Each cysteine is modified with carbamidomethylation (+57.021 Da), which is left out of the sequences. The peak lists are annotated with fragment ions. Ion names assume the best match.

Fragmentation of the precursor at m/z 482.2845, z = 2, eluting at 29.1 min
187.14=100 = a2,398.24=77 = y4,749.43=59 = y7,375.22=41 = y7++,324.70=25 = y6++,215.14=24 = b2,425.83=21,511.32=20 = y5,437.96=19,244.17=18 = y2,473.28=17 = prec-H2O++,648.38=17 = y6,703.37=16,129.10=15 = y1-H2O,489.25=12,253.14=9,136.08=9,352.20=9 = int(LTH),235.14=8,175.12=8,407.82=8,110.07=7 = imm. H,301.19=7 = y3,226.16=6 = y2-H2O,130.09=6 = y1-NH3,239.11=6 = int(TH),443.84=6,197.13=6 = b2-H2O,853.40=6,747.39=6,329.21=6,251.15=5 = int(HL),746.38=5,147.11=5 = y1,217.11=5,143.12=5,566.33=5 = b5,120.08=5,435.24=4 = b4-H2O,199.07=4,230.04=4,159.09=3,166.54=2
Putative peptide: TLTHLPGPK, firm
Mods: none
Elemental formula: C44H74N12O12
Precursor mass error: -0.5 ppm
Matched intensity: 74%
Bond coverage: 7 of 8
Protein match: 5-hydroxytryptamine receptor 3C (HTR3C, Q8WXA8)
Taxon: Homo sapiens
Precursor neutral mass: 962.554 Da

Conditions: Organism(s): Homo sapiens. Fragmented by HCD.